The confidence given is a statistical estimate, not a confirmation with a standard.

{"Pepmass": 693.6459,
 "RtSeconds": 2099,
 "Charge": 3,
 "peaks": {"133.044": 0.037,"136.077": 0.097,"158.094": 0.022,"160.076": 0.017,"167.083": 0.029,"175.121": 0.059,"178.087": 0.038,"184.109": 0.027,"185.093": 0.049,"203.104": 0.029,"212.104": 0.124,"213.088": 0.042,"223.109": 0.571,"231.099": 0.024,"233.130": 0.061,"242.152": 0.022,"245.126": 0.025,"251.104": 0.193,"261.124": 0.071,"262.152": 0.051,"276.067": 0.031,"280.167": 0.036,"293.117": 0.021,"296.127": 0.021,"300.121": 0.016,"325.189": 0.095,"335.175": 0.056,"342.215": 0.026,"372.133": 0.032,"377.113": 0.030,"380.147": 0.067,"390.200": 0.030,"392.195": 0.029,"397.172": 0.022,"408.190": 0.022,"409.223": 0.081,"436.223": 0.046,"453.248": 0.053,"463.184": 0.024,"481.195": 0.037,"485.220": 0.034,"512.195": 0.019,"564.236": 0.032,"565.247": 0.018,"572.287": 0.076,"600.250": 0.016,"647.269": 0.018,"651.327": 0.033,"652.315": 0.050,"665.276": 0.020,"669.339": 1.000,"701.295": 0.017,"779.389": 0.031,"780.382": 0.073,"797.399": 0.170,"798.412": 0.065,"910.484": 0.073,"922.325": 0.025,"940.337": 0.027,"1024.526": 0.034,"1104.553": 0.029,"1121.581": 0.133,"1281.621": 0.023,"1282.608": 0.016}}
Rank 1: SYETTTDC[+57.0215]PNLQPYFSR
Assignment confidence: 0.99
Mods: carbamidomethylation on C8 | Formula: C90H131N23O32S | Calculated monoisotopic mass: 2077.9051 Da | Intensity explained: 88% | Bonds covered: 13 of 16 | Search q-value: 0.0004
Peak annotations:
175.12	y1
262.15	y2
409.22	y3
572.29	y4
669.34	y5
335.18	y5^2
797.40	y6
910.48	y7
1024.53	y8
1121.58	y9
1281.62	y10
251.10	b2
380.15	b3
481.20	b4
158.09	y1-17
245.13	y2-17
392.20	y3-17
651.33	y5-18
652.32	y5-17
779.39	y6-18
390.20	y6-18^2
1104.55	y9-17
463.18	b4-18
564.24	b5-18
665.28	b6-18
940.34	b8-18
223.11	a2
184.11	internal PN-28
185.09	internal TT-18
203.10	internal TT
212.10	internal PN
213.09	internal ET-18
231.10	internal ET
233.13	internal PY-28
242.15	internal LQ
261.12	internal PY
276.07	internal DC[+57.0215]
293.12	internal YE
325.19	internal PNL
372.13	internal C[+57.0215]PN
377.11	internal TDC[+57.0215]
453.25	internal PNLQ
485.22	internal C[+57.0215]PNL
133.04	imm. C(cam)
136.08	imm. Y

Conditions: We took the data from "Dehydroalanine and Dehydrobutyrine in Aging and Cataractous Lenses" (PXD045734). The biological source of the sample is Homo sapiens. Recorded for this sample: material: lens fiber cells; extract: urea-insoluble fraction. Proteins were cut into peptides with trypsin. Mass spectrometer Q Exactive, fragmentation HCD.